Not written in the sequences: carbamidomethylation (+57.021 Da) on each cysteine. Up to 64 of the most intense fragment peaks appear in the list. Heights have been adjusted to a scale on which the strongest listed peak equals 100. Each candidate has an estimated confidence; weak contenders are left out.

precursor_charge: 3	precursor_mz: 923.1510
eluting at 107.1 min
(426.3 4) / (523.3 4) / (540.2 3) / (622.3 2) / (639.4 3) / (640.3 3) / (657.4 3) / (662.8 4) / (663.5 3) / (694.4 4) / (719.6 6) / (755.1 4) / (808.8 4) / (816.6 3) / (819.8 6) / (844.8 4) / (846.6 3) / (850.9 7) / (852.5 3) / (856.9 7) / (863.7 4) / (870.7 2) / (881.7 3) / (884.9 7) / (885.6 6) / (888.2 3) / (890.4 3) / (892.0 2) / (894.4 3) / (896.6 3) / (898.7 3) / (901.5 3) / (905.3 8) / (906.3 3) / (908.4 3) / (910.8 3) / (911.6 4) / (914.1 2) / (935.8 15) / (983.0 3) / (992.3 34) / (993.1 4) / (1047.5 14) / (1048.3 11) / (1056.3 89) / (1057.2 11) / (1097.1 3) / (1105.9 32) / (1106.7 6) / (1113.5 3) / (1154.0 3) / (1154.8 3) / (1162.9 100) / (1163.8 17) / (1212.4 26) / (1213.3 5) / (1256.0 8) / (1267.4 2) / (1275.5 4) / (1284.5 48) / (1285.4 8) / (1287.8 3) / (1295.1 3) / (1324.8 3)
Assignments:
- 846.6: y8
- 1324.8: y14
- 662.8: y14^2
- 719.6: y15^2
- 755.1: y16^2
- 884.9: y18^2
- 935.8: y19^2
- 992.3: y20^2
- 1056.3: y21^2
- 1105.9: y22^2
- 1162.9: y23^2
- 1212.4: y24^2
- 1284.5: y26^2
- 657.4: b7
- 1047.5: y21-18^2 or y21-17^2
Candidate: SLGSVNVQLTMEALGGGGHLTNAATQLK
Certainty: 99%
Monoisotopic mass: 2766.4334 Da
Share of listed intensity explained: 64%
Backbone bonds with an ion: 12 of 27
From protein: Cyclic-di-AMP phosphodiesterase (NWMN_0013, A0A0H3K601)
Species: Staphylococcus aureus
Precursor neutral mass: 2766.431 Da

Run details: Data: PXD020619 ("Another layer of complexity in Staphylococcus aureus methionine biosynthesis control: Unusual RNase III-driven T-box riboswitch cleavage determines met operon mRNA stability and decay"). The sample material stems from Staphylococcus aureus subsp. aureus str. Newman. The sample: strain: Newman; material: cells; medium: chemically defined medium without methionine; treatment: methionine addition after methionine deprivation; dose: 10 mM methionine; time: 240 min after methionine addition; method: Orbitrap Elite, label-free. Proteolytic enzyme: trypsin. The peptide ions were fragmented by CID. MS2 resolution: low (0.5 m/z tolerance).